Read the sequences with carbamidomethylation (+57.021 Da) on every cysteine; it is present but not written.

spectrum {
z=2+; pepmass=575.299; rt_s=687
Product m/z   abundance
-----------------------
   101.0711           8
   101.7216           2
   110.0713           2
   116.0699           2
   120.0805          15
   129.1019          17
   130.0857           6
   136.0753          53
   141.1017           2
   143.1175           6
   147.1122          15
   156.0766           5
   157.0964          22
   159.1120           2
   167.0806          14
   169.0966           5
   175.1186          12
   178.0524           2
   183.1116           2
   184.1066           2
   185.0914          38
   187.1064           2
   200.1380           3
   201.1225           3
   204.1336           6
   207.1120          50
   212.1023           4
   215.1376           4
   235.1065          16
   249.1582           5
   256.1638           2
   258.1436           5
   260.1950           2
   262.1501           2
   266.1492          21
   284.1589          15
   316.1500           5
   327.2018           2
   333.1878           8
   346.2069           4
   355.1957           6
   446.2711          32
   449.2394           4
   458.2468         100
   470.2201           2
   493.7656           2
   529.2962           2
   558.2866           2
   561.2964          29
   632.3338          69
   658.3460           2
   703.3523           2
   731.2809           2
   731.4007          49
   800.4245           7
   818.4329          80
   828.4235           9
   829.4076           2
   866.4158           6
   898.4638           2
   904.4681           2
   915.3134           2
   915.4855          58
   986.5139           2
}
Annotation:
136.0753 → immonium Y
141.1017 → int. AP-CO
157.0964 → int. PS-CO
159.1120 → int. SV-CO
167.0806 → int. PS-H2O
169.0966 → int. AP
175.1186 → y1
185.0914 → int. PS
187.1064 → int. SV
207.1120 → a2
235.1065 → b2
258.1436 → int. SVA
262.1501 → y2
266.1492 → int. PSV-H2O
284.1589 → int. PSV
333.1878 → y3
355.1957 → int. APSV
446.2711 → y4
449.2394 → y9-H2O 2+
458.2468 → y9 2+
470.2201 → int. PSVAD
493.7656 → y10 2+
561.2964 → y5
632.3338 → y6
731.4007 → y7
800.4245 → y8-H2O
818.4329 → y8
898.4638 → y9-NH3
915.4855 → y9
986.5139 → y10
Putative IDs:
- YAPSVADLASR - near certain
Modified residues: none
Molecular formula: C50H80N14O17
Matched intensity: 82%
Backbone bonds with an ion: 10 of 10
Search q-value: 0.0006
Taxon: Dictyostelium discoideum
Precursor neutral mass: 1148.583 Da

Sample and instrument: Species listed for the study: Dictyostelium discoideum and Salmonella enterica subsp. enterica serovar Typhimurium str. 14028S. Experimental condition: fraction: gel slice 4. Digestion of the proteins employed trypsin. Spectra were recorded on Q Exactive using HCD fragmentation.